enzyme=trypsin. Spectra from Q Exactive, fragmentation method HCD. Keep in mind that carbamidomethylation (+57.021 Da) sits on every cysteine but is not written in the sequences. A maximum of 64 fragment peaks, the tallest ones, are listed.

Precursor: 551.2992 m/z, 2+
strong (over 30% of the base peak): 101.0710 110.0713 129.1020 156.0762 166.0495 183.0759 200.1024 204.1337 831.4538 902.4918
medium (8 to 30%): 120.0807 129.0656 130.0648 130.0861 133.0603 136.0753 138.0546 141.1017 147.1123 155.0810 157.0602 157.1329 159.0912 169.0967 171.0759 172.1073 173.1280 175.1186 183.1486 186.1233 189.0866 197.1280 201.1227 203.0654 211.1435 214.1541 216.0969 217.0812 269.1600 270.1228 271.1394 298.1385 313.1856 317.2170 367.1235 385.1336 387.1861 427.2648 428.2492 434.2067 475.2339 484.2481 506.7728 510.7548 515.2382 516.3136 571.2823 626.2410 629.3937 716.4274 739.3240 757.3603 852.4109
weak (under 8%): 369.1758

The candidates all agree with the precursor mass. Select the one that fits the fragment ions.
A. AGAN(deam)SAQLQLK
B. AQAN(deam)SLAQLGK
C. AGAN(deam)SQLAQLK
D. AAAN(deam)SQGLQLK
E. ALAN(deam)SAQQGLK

B; AQAN(deam)SLAQLGK. Matched b and y fragment ions: 5 for A, 10 for B, 4 for C, 1 for D and 2 for E.

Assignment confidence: 99%
Peak identities: 200.1024 [b2]; 902.4918 [y9]; 183.0759 [b2-NH3]; 101.0710 [Q immonium]; 129.1020 [y1-H2O]; 831.4538 [y8]; 204.1337 [y2]; 147.1123 [y1]; 130.0861 [y1-NH3]; 317.2170 [y3]; 716.4274 [y7]; 516.3136 [y5]; 271.1394 [b3]; 629.3937 [y6]; 313.1856 [LAQ internal]; 428.2492 [y4-NH3]; 506.7728 [y10-H2O^2]; 186.1233 [y2-H2O]; 427.2648 [y4-H2O]; 387.1861 [AN(deam)SL internal]; 172.1073 [a2]